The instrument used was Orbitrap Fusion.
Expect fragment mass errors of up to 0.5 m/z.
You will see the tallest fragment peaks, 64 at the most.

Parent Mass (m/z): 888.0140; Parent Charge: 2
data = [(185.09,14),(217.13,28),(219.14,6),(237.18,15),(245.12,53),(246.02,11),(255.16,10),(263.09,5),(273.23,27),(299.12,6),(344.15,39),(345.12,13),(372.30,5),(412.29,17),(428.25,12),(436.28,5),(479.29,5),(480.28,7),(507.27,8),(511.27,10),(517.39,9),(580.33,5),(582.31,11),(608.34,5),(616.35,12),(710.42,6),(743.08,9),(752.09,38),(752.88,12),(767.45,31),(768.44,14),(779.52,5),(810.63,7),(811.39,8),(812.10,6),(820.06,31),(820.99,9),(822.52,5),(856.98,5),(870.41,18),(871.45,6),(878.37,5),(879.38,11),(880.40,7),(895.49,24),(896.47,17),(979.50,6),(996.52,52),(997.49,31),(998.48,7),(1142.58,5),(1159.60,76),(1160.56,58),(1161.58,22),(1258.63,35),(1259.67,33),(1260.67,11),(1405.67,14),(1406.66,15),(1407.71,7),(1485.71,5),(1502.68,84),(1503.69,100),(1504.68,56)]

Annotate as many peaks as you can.
  185.09 y(1) +R[Label:13C(6)15N(4)]
  299.12 y(2) +N
  412.29 y(3) +L
  511.27 y(4) +V
  582.31 y(5) +A
  710.42 y(6) +Q
  767.45 y(7) +G
  895.49 y(8) +Q
  996.52 y(9) +T
  1159.60 y(10) +Y
  580.33 y(10)^2
  1258.63 y(11) +V
  1405.67 y(12) +F
  1502.68 y(13) +P
  752.09 y(13)^2
  820.06 y(14)^2 +K[Label:13C(6)15N(2)]
  273.23 b(2) +K[Label:13C(6)15N(2)]K[Label:13C(6)15N(2)]
  517.39 b(4) +PF
  616.35 b(5) +V
  779.52 b(6) +Y
  878.37 y(8)-NH3
  979.50 y(9)-NH3
  1142.58 y(10)-NH3
  1485.71 y(13)-NH3
  743.08 y(13)-H2O^2
  255.16 b(2)-H2O
  245.12 a(2)
  768.44 y(7)+i
  896.47 y(8)+i
  997.49 y(9)+i
  1160.56 y(10)+i
  1259.67 y(11)+i
  1406.66 y(12)+i

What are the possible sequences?
K[Label:13C(6)15N(2)]K[Label:13C(6)15N(2)]PFVYTQGQAVLNR[Label:13C(6)15N(4)]
Estimated probability: 99%

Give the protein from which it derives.
Aminopeptidase B (RNPEP, Q9H4A4), residues 162 to 176.

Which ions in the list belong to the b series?
b2, b4, b5 and b6.

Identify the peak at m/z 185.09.
The peak at m/z 185.09 is the ion y(1), which here means the last residue (R), charge 1+.

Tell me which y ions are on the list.
y1, y2, y3, y4, y5, y6, y7, y8, y9, y10, y11, y12, y13 and y14.